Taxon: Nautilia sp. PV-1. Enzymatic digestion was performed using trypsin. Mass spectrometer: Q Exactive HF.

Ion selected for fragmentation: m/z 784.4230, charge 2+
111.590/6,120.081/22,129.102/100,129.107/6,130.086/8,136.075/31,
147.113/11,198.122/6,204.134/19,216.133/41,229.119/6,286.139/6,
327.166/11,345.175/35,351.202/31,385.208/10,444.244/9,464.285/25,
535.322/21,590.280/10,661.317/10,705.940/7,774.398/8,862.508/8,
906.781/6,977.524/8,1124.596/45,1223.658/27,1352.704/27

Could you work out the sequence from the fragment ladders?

The precursor ion (m/z 784.4230, charge 2+) has a neutral mass of 1566.831 Da.

Series: y; read from: C-terminus; start: water plus a proton (19.018):
y1 147.113: +128.095 = K
y2 204.134: +57.021 = G
y3 351.202: +147.068 = F
y4 464.285: +113.083 = L/I
y5 535.322: +71.037 = A
y 862.508: +327.186 = unidentified residues
y 977.524: +115.016 = D
y 1124.596: +147.072 = F
y 1223.658: +99.062 = V
y 1352.704: +129.046 = E
Last y ion to MH+: 215.13 = perhaps K + S (order unknown)

b series, read from the N-terminus, starting from a proton (1.007):
b2 216.133: +215.126 = perhaps K + S (order unknown)
b3 345.175: +129.042 = E
b4 444.244: +99.069 = V

The steps fix [215.126 Da]EVFD[327.186 Da]ALFGK, where a mass stands for residues that they leave open. L stands for leucine or isoleucine, which have the same mass.

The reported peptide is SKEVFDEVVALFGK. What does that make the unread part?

215.126 = SK (calculated 215.127)
327.186 = EVV (calculated 327.179)
Its calculated mass is 1566.829 Da, and the precursor gives 1566.831.

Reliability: high
Fragment ions: 120.08 (Imm-F), 129.10 (y1-H2O), 130.09 (y1-NH3), 147.11 (y1), 198.12 (b2-H2O), 204.13 (y2), 216.13 (b2), 229.12 (internal EV), 327.17 (b3-H2O), 345.18 (b3), 351.20 (y3), 444.24 (b4), 464.29 (y4), 535.32 (y5), 862.51 (y8), 977.52 (y9), 1124.60 (y10), 1223.66 (y11), 1352.70 (y12)